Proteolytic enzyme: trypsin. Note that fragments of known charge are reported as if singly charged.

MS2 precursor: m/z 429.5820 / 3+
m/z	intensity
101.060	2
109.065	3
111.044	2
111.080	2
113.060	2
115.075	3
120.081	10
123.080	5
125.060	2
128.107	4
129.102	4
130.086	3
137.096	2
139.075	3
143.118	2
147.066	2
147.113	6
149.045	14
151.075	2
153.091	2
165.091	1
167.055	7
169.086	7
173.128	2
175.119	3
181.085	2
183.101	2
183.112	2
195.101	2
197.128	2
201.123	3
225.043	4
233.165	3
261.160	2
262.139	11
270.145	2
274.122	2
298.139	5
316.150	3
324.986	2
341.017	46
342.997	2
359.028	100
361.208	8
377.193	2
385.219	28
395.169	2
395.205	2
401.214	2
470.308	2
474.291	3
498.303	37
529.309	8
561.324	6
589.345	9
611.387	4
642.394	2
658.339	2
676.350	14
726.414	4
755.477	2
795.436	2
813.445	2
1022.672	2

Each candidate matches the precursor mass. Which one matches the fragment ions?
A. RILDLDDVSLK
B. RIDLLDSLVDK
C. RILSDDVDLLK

B, peptide RIDLLDSLVDK. Tally of matched b and y ions: 6 for A, 11 for B and 2 for C.

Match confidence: secure, 99%
Assignments:
m/z 147.113: y1
m/z 262.139: y2
m/z 361.208: y3
m/z 474.291: y4
m/z 561.324: y5
m/z 676.350: y6
m/z 385.219: b3
m/z 498.303: b4
m/z 611.387: b5
m/z 726.414: b6
m/z 813.445: b7
m/z 129.102: y1-H2O
m/z 130.086: y1-NH3
m/z 658.339: y6-H2O
m/z 795.436: b7-H2O
m/z 470.308: a4
m/z 298.139: internal-LDS-H2O
m/z 316.150: internal-LDS